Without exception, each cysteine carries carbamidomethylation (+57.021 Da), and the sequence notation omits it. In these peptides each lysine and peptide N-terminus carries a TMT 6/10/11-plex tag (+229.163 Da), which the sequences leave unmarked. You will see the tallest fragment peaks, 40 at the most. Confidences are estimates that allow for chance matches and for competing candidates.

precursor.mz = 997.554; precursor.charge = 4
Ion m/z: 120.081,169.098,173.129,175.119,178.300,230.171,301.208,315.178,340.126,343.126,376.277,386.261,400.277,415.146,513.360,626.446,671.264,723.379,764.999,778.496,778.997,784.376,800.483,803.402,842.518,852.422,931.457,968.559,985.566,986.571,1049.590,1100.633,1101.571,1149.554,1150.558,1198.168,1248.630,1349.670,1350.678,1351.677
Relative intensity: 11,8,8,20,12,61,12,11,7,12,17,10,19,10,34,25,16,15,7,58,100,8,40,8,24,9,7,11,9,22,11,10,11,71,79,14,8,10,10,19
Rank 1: AVLITDGSVLKPDSDQQVSILTVPAEESGSFAVR 90%
Modified residues: only the fixed ones; Formula: C170[13C]8H294N42[15N]2O58; Calculated monoisotopic mass: 3986.1618 Da; Matched intensity: 78%; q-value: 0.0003; Protein match: Rab proteins geranylgeranyltransferase component A 1 (Chm, Q9QXG2); Position in protein: 467-500; Observed mass: 3986.187 Da
Annotation:
m/z 120.081: imm F
m/z 169.098: internal-PA
m/z 175.119: y1
m/z 230.171: whole tag
m/z 301.208: b1
m/z 400.277: b2
m/z 415.146: internal-PDSD
m/z 513.360: b3
m/z 626.446: b4
m/z 671.264: internal-PDSDQQ
m/z 723.379: y7
m/z 778.496: b11++
m/z 778.997: b11++ isotope
m/z 842.518: b6
m/z 852.422: y8
m/z 968.559: b8-H2O
m/z 985.566: b15++
m/z 986.571: b8
m/z 1049.590: b16++
m/z 1149.554: y11
m/z 1150.558: y11 isotope
m/z 1198.168: b19-NH3++
m/z 1248.630: y12
m/z 1349.670: y13
m/z 1350.678: y13 isotope

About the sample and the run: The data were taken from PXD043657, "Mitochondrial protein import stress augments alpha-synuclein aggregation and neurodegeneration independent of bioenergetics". Sample organism: Mus musculus. Digestion of the proteins employed trypsin. For these measurements the instrument was Orbitrap Fusion Lumos.